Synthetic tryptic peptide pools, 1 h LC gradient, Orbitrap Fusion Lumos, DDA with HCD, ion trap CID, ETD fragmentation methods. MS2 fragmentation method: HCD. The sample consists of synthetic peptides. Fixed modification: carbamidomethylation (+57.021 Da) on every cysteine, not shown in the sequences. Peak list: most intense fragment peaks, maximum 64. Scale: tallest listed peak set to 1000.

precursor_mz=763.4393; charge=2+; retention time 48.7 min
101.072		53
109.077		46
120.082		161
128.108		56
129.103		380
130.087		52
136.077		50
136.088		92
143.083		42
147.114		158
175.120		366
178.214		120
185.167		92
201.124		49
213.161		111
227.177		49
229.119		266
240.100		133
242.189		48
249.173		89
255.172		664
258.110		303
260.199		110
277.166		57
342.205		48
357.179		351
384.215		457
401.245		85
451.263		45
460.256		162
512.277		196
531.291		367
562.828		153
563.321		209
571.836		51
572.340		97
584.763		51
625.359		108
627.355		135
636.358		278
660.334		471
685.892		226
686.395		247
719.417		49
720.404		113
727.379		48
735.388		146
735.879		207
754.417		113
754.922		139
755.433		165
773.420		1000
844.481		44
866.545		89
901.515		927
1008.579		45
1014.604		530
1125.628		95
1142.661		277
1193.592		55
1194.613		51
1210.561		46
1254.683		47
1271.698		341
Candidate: [Acetyl]-LVEQLKLEAGVER (0.85); alternatively another sequence or form (0.15)
Precursor mass error: +8.4 ppm; Explained intensity: 77%; Bond coverage: 10 of 12; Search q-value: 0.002; Measured neutral mass: 1524.864 Da; Order not fixed by the main ion series: G10-E12
Matched peaks: 101.07 (imm. Q), 128.11 (a1), 175.12 (y1), 201.12 (int VE-CO), 227.18 (a2), 229.12 (int VE), 240.10 (int EQ-H2O), 242.19 (int LK), 255.17 (b2), 258.11 (int EQ), 357.18 (int VEQ), 384.22 (b3), 451.26 (y8^2), 460.26 (y4), 512.28 (b4), 531.29 (y5), 562.83 (y10-H2O^2), 563.32 (y10-NH3^2), 571.84 (y10^2), 625.36 (b5), 627.36 (y11-H2O^2), 636.36 (y11^2), 660.33 (y6), 685.89 (y12^2), 686.40 (y12^2 M+1), 754.92 (precursor-NH3^2), 755.43 (precursor-NH3^2 M+1), 773.42 (y7), 866.55 (b7), 901.52 (y8), 1014.60 (y9), 1125.63 (y10-NH3), 1142.66 (y10), 1254.68 (y11-NH3), 1271.70 (y11)